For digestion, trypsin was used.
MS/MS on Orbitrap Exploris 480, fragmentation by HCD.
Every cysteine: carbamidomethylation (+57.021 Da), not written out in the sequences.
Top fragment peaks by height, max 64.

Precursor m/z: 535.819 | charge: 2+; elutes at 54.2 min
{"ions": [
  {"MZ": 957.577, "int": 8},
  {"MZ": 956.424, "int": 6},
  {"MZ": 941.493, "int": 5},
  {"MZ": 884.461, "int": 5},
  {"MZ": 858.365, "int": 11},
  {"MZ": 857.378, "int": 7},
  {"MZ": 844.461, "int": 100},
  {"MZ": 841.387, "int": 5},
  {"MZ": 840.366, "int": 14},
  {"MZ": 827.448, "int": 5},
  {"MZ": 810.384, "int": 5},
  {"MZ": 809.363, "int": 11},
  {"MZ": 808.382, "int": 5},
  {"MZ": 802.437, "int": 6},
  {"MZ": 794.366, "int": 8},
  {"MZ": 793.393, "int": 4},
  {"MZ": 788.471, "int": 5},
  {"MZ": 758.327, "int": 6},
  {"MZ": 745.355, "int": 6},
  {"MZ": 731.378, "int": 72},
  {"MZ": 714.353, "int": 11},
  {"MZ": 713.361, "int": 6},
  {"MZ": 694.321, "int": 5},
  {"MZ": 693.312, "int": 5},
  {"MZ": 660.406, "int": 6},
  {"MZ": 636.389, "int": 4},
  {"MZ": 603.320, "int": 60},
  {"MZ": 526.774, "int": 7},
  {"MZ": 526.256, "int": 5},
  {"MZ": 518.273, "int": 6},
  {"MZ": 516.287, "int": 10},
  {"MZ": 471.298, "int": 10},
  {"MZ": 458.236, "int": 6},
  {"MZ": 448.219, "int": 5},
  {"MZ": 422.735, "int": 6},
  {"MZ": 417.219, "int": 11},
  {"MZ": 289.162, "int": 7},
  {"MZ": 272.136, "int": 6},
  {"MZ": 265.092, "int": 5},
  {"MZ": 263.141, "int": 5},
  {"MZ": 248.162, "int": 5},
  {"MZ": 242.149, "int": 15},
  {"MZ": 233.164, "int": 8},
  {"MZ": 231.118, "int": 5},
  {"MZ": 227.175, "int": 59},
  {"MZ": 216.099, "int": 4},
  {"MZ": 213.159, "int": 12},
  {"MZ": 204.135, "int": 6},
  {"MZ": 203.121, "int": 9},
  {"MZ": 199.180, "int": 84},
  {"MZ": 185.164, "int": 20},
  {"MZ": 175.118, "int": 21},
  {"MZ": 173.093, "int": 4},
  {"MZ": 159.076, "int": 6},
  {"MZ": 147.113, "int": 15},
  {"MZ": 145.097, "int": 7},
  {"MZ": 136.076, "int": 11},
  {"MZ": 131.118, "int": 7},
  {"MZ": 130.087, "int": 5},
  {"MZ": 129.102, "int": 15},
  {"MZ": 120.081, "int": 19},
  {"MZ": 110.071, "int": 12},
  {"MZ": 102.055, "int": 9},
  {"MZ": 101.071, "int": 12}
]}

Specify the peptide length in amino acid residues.
It contains 9 residues.

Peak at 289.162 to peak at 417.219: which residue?
They sit 128.057 apart, and that matches glutamine (Q) (residue mass 128.059).

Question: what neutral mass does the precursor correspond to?
Multiplying (m/z − 1.00728) by 2 gives a neutral mass of 1069.623 Da.

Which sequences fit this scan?
IIIQSVQNR
ID confidence: 0.99
Close rivals: -

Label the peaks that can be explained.
ion	m/z
imm. Q	101.071
y1	175.118
a2	199.180
QS internal	216.099
b2	227.175
IQ internal	242.149
y2-NH3	272.136
y2	289.162
y3	417.219
y7 2+	422.735
y4	516.287
y5	603.320
y6-H2O	713.361
y6-NH3	714.353
y6	731.378
y7	844.461

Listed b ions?
b2.

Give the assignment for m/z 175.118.
The peak at m/z 175.118 comes from y1, that is, the last residue (R), charge 1+.

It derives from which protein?
Uncharacterized protein (RL1052, Q1MKF6, Rhizobium johnstonii), residues 261 to 269.